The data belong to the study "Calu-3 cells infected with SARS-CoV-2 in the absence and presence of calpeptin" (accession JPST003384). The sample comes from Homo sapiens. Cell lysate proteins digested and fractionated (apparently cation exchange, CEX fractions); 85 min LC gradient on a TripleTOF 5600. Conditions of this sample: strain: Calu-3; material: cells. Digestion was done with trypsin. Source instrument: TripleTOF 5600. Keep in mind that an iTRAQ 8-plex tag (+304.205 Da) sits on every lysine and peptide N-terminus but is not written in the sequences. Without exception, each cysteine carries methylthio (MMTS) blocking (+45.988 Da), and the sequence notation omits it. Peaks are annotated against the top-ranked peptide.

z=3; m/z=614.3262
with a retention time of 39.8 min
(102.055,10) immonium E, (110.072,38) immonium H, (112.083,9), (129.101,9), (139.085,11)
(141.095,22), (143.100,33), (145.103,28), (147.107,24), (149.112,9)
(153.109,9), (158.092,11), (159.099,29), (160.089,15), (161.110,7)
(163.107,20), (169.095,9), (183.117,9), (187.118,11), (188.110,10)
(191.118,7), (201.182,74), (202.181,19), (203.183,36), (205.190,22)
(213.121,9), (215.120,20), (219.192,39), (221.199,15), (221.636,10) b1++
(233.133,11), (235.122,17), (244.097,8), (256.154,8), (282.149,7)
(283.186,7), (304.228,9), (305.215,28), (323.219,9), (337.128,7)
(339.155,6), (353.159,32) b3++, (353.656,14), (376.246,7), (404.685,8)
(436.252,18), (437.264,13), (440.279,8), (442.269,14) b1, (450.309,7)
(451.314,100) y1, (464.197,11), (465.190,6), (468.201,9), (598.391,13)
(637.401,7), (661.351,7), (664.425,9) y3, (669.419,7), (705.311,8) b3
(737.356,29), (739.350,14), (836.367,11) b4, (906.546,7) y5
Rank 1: HCNMVLENVK (0.99)
Elemental formula: C64[13C]14H133N21[15N]2O21S3
Monoisotopic mass: 1839.9619 Da
Error: -2.8 ppm
Share of listed intensity explained: 23%
Bonds covered: 6 of 9
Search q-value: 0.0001
Species: Homo sapiens
Precursor neutral mass: 1839.957 Da